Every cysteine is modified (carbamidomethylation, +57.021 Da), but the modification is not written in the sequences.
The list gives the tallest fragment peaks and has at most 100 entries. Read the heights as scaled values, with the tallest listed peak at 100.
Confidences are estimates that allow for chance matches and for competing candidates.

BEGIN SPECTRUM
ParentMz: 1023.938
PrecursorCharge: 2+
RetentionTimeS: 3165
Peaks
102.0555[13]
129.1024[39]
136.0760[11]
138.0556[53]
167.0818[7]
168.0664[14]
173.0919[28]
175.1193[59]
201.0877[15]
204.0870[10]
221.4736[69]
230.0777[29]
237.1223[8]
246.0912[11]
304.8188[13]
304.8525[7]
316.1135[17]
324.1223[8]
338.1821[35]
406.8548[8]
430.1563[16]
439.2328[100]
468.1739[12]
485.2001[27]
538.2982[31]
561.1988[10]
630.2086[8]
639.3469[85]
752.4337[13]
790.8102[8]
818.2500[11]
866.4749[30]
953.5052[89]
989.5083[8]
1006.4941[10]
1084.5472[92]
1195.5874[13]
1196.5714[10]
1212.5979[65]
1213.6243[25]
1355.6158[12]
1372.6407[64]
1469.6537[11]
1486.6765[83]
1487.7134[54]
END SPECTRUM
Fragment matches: 175.12 is y1+; 338.18 is y2+; 439.23 is y3+; 538.30 is y4+; 639.35 is y5+; 752.43 is y6+; 866.47 is y7+; 953.51 is y8+; 1084.55 is y9+; 1212.60 is y10+; 1372.64 is y11+; 1486.68 is y12+; 201.09 is b2+; 316.11 is b3+; 430.16 is b4+; 561.20 is b5+; 1195.59 is y10-NH3+; 1355.62 is y11-NH3+; 1469.65 is y12-NH3+; 818.25 is b7-NH3+; 173.09 is a2+; 230.08 is internal DN; 246.09 is internal NM; 102.06 is imm E; 136.08 is imm Y
Proposed peptide: AEDNMNCQMSNITVTYR
Confidence: 99%
Molecular formula: C81H131N25O31S3; Backbone bonds with an ion: 15 of 16; Source protein: Small nuclear ribonucleoprotein Sm D3 (SNRPD3, P62318); Position in protein: 35-51; Observed mass: 2045.861 Da

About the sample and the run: This one is from Homo sapiens. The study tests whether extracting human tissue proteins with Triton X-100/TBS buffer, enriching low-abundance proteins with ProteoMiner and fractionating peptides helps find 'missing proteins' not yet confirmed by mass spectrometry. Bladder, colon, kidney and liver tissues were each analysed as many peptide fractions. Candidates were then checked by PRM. Sample details: material: liver tissue; method: LC-MS/MS, Q Exactive HF. Ions fragmented via HCD.